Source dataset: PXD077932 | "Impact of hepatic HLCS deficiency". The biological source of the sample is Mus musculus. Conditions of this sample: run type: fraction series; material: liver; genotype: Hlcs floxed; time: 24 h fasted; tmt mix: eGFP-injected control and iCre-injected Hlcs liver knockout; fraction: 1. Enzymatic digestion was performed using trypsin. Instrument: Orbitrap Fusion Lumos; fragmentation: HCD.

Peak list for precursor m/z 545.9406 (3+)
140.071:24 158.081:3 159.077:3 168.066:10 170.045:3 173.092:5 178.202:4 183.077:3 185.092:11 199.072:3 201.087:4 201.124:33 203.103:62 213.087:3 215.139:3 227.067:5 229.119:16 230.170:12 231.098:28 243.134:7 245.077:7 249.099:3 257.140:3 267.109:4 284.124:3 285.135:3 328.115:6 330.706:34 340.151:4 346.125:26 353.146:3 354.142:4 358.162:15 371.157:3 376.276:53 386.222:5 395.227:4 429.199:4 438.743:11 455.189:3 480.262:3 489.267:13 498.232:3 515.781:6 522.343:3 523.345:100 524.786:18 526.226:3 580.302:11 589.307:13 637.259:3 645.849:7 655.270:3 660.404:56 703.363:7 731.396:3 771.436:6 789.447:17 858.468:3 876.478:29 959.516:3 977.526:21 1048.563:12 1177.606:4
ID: TEDLEATSEHFK[TMT6plex]
Probability: 0.99
PTMs: a TMT 6/10/11-plex tag on K12
Elemental formula: C68[13C]4H111N16[15N]O26
Calculated monoisotopic mass: 1634.7991 Da
Error: +0.5 ppm
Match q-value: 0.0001
Order taken from the database: T1-E2
Assigned peaks:
m/z 173.092: int. AT
m/z 183.077: int. EA-H2O
m/z 201.087: int. EA
m/z 201.124: int. DL-CO
m/z 203.103: a2
m/z 213.087: b2-H2O
m/z 215.139: int. LE-CO
m/z 227.067: int. ED-H2O
m/z 229.119: int. DL
m/z 230.170: whole tag
m/z 231.098: b2
m/z 243.134: int. LE
m/z 245.077: int. ED
m/z 249.099: int. EH-H2O
m/z 257.140: int. HF-CO
m/z 267.109: int. EH
m/z 285.135: int. HF
m/z 328.115: b3-H2O
m/z 330.706: y3²⁺
m/z 340.151: int. EDL-H2O
m/z 346.125: b3
m/z 354.142: int. SEH
m/z 358.162: int. EDL
m/z 376.276: y1
m/z 386.222: y4-H2O²⁺
m/z 395.227: y4²⁺
m/z 429.199: int. DLEA
m/z 438.743: y5²⁺
m/z 455.189: int. TSEH
m/z 480.262: y6-H2O²⁺
m/z 489.267: y6²⁺
m/z 515.781: y7-H2O²⁺
m/z 523.345: y2
m/z 524.786: y7²⁺
m/z 580.302: y8-H2O²⁺
m/z 589.307: y8²⁺
m/z 645.849: y9²⁺
m/z 660.404: y3
m/z 703.363: y10²⁺
m/z 771.436: y4-H2O
m/z 789.447: y4
m/z 858.468: y5-H2O
m/z 876.478: y5
m/z 959.516: y6-H2O
m/z 977.526: y6
m/z 1048.563: y7
m/z 1177.606: y8